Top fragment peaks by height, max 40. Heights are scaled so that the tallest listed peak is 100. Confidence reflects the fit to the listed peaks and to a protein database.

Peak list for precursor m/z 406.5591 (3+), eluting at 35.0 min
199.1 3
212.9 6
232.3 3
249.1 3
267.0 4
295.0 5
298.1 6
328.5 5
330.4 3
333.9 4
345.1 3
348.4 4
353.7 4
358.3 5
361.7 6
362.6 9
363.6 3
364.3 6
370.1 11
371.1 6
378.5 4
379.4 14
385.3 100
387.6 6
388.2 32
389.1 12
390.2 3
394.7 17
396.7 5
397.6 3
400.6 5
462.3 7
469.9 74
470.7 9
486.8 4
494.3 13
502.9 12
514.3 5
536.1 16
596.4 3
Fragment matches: 494.3 y4 | 295.0 b2 | 362.6 b6++ | 536.1 y9++ or b9++
Possible identities:
1. M(+15.99)FSKLTSLFK, probability 90%
Modifications: oxidation on M1
Molecular formula: C57H92N12O15S
Theoretical neutral mass: 1216.6526 Da
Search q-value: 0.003
Protein match: Uncharacterized protein (C8U37_107110, A0A2T5ILN5)
Position in protein: 1-10
Taxon: Trichococcus patagoniensis

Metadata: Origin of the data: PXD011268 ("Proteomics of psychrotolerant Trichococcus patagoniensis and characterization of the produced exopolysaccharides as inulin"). The material is from Trichococcus patagoniensis. Conditions of this sample: strain: DSM 18806T; material: cells; treatment: growth at 30 °C; extract: French press lysate, in-gel tryptic digest; fraction: gel slice c. Peptides were produced with trypsin as the protease. Instrument and fragmentation method: LTQ Orbitrap, CID. Fragment tolerance: 0.5 m/z.